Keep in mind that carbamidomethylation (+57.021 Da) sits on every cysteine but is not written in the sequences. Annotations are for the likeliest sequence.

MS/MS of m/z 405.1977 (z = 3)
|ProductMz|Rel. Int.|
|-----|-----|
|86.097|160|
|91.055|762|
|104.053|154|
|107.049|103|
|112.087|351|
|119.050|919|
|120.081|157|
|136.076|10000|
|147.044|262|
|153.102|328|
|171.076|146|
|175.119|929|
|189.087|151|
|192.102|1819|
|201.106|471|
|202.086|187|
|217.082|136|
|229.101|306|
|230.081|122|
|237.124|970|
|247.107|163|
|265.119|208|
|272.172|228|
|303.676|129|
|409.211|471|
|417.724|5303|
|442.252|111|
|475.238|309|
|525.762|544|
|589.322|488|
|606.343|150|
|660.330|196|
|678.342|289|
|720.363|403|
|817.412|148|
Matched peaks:
m/z 136.076: Imm-Y
m/z 417.724: y6++
m/z 237.124: a2
m/z 175.119: y1
m/z 525.762: y8++
m/z 589.322: y4-NH3
m/z 409.211: y6-NH3++
m/z 201.106: PM-CO internal
m/z 720.363: y5-NH3
m/z 112.087: Imm-R-NH3
m/z 475.238: y7++
m/z 229.101: PM internal
m/z 265.119: b2
m/z 660.330: PMFQR internal
m/z 247.107: b2-H2O
m/z 120.081: Imm-F
m/z 104.053: Imm-M
m/z 189.087: TD-CO internal
m/z 606.343: y4
m/z 817.412: y6-NH3
m/z 217.082: TD internal
m/z 303.676: y4++
m/z 442.252: y3-NH3
Matches:
  YTDPMFQRR	99%
Molecular formula: C53H80N16O15S
Calculated mass: 1212.5710 Da
Intensity explained: 81%
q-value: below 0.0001
From protein: 50s ribosomal protein L13-like protein (LtaPh_3436000, A0A640KTI1)
Protein's organism: Leishmania tarentolae
Order not shown by the fragments: P4-M5, F6-R8

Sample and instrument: The study covers Leishmania tarentolae and Trypanosoma cruzi cruzi. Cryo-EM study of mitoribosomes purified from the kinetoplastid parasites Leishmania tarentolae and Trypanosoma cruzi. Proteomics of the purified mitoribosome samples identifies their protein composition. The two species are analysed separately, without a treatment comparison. The peptides result from digestion with trypsin. Instrument: Q Exactive.